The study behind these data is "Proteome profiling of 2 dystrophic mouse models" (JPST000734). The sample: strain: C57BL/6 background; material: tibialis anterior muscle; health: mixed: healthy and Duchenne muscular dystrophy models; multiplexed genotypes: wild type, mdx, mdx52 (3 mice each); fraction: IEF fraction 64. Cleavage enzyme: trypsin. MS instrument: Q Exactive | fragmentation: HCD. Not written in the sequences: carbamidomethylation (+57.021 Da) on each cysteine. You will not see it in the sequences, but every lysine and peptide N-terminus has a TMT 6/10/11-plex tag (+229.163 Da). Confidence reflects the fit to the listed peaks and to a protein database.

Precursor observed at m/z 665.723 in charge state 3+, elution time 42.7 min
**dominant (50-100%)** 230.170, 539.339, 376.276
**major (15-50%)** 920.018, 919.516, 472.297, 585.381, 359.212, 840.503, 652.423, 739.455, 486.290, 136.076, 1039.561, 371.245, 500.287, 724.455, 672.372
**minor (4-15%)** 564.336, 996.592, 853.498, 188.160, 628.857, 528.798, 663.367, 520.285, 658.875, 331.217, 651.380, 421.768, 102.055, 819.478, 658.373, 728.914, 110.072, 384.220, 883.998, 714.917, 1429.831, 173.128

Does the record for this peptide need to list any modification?
No modification to report.

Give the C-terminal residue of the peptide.
Lysine, written K.

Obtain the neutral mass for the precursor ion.
1994.147 Da, the result of (m/z minus 1.00728) times 3.

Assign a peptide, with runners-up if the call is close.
{"ELIREEGVTSLYK": "99%"}

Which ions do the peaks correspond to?
230.17 = whole tag, 539.34 = y2, 376.28 = y1, 472.30 = b2, 585.38 = b3, 359.21 = b1, 840.50 = y5, 652.42 = y3, 739.46 = y4, 136.08 = imm(Y), 1039.56 = b7-NH3, 371.25 = b4++, 500.29 = b6++, 724.46 = b4-NH3, 672.37 = b10++, 996.59 = y7, 853.50 = b5-NH3, 628.86 = b9++, 528.80 = b7++, 663.37 = b10-H2O++, 520.29 = b7-NH3++, 331.22 = a1, 102.06 = imm(E), 728.91 = b11++

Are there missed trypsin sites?
The sequence shows 1: after R4.

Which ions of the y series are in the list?
y1, y2, y3, y4, y5 and y7.